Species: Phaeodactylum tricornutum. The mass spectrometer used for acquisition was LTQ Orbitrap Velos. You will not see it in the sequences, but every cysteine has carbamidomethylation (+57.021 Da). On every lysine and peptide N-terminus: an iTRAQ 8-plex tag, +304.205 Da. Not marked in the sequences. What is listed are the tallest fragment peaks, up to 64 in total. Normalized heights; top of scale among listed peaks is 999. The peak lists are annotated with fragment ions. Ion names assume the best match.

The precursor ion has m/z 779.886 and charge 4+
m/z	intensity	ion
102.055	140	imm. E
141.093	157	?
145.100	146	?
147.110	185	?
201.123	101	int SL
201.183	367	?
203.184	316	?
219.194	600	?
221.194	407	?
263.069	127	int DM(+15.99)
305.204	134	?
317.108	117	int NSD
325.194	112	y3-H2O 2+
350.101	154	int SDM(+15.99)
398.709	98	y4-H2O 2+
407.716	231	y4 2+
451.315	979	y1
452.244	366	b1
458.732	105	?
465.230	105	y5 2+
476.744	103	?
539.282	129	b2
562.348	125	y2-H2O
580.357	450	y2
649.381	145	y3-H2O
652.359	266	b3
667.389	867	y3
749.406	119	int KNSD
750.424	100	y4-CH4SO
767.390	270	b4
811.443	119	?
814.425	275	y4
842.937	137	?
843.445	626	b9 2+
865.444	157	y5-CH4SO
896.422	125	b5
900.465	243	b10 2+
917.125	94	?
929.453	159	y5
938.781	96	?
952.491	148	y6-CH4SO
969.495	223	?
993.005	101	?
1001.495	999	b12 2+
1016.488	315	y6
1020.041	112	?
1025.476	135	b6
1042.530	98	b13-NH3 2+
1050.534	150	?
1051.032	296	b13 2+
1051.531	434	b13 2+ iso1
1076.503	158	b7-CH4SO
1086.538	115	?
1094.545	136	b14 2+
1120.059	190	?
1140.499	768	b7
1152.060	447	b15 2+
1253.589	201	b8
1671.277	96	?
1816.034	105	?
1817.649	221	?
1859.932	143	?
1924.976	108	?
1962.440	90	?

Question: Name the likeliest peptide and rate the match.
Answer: M(+15.99)SLDEEDIKNSDVSDM(+15.99)SEK - 0.99

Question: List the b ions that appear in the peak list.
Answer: b1, b2, b3, b4, b5, b6, b7, b8, b9, b10, b12, b13, b14 and b15.